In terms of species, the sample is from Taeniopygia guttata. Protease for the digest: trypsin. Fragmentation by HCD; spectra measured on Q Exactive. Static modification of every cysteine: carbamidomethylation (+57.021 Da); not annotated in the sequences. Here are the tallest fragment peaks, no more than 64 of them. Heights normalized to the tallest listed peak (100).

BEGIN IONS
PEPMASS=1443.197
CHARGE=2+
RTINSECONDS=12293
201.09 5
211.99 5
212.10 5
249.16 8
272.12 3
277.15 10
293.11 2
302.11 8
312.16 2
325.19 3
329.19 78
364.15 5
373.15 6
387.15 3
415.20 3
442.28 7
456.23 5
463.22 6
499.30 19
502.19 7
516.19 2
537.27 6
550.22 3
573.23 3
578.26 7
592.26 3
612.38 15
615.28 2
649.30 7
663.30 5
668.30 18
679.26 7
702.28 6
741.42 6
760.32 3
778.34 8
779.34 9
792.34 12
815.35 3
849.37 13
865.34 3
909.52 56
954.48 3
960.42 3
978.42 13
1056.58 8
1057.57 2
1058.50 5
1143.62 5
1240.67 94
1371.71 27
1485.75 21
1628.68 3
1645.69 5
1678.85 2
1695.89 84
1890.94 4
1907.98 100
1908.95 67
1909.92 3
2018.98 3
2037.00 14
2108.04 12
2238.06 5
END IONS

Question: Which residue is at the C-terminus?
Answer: Arginine (R).

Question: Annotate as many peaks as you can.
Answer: 329.19 = y3 +PGR; 442.28 = y4 +L; 499.30 = y5 +G; 612.38 = y6 +L; 741.42 = y7 +E; 909.52 = y9 +PA; 1056.58 = y10 +F; 1143.62 = y11 +S; 1240.67 = y12 +P; 1371.71 = y13 +M; 1485.75 = y14 +N; 1695.89 = y16 +PL; 1907.98 = y18 +PD; 954.48 = y18++; 2037.00 = y19 +E; 2108.04 = y20 +A; 277.15 = b2 +YL; 578.26 = b4 +WD; 649.30 = b5 +A; 778.34 = b6 +E; 849.37 = b7 +A; 978.42 = b8 +E; 1645.69 = b14; 312.16 = y3-NH3; 1678.85 = y16-NH3; 1890.94 = y18-NH3; 2018.98 = y19-H2O; 760.32 = b6-H2O; 960.42 = b8-H2O; 1628.68 = b14-NH3; 249.16 = a2; 201.09 = int AE; 272.12 = int AEA; 302.11 = int WD; 325.19 = int PLN; 373.15 = int WDA; 387.15 = int DAEA; 415.20 = int LWD; 502.19 = int WDAE; 537.27 = int PDPLN; 668.30 = int PDPLNM

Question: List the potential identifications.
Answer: YLWDAEAEPDPLNMPSFPAELGLPGR
Assignment confidence: 99%

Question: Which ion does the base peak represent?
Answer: The peak at m/z 1907.98 belongs to y18, i.e. the last 18 residues (PDPLNMPSFPAELGLPGR), charge 1+.